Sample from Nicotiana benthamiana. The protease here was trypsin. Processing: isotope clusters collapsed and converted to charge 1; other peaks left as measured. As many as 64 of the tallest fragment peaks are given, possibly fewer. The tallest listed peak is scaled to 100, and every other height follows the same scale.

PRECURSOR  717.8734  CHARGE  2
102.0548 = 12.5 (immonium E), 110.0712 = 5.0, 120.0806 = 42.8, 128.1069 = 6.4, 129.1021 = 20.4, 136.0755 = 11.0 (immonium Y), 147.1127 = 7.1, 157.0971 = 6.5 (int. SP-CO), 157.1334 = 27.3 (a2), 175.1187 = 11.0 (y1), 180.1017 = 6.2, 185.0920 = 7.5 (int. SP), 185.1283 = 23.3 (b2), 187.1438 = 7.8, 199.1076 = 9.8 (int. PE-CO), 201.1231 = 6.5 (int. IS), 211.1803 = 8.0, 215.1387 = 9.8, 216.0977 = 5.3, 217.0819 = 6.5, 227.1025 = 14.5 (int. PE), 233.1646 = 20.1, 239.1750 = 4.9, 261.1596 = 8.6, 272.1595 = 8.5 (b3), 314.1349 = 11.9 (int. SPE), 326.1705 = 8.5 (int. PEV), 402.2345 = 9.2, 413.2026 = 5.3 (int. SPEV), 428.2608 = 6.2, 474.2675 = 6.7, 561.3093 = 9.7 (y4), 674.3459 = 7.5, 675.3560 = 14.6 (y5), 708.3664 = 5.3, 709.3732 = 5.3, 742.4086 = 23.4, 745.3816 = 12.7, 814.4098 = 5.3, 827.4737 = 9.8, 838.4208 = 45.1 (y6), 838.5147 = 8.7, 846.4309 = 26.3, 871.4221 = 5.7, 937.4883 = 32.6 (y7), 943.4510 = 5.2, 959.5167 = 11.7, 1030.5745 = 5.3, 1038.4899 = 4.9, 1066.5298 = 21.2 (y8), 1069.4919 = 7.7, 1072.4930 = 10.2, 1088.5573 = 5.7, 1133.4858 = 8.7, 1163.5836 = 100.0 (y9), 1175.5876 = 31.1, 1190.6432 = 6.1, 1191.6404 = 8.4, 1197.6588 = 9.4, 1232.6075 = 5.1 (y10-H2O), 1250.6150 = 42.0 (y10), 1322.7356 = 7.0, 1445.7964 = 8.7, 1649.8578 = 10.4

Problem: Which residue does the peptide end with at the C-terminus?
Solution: Arginine, symbol R.

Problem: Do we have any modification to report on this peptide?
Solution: None to report.

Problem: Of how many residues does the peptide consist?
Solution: Number of residues: 12.

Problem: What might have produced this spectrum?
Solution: AISPEVYNWVTR (high, 99%)

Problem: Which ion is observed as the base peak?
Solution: You are looking at y9 at m/z 1163.5836, which corresponds to the last 9 residues (PEVYNWVTR), charge 1+.

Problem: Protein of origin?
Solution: Uncharacterized protein LOC104239993 (LOC104239993, A0A1U7XQB6, Nicotiana sylvestris), residues 508 to 519; number of other genes with the same peptide: 2.